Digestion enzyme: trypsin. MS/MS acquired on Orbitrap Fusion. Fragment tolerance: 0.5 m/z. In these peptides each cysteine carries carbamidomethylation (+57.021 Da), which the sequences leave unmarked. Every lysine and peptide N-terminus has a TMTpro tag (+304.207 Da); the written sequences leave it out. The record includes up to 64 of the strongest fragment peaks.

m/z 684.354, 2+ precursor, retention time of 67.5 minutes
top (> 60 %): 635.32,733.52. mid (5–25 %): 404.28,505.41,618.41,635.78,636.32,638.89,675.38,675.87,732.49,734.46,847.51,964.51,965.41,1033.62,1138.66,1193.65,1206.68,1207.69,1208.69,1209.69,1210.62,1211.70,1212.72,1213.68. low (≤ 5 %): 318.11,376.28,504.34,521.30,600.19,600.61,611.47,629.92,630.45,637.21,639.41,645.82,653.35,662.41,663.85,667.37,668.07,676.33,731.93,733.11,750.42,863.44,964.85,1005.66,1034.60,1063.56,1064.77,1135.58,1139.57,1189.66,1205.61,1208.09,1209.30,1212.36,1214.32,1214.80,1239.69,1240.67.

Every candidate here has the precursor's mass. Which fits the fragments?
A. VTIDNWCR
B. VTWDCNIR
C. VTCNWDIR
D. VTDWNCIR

Choice A (VTIDNWCR). b and y ions matched: 13 for A, 5 for B, 6 for C and 5 for D.

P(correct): 99%
Annotation: 376.28 [a1], 404.28 [b1], 505.41 [b2], 521.30 [y3], 618.41 [b3], 635.32 [y4], 675.38 [p-H2O²⁺], 733.52 [b4], 734.46 [b4 M+1], 750.42 [y5], 847.51 [b5], 863.44 [y6], 964.51 [y7], 1033.62 [b6], 1034.60 [b6 M+1], 1193.65 [b7]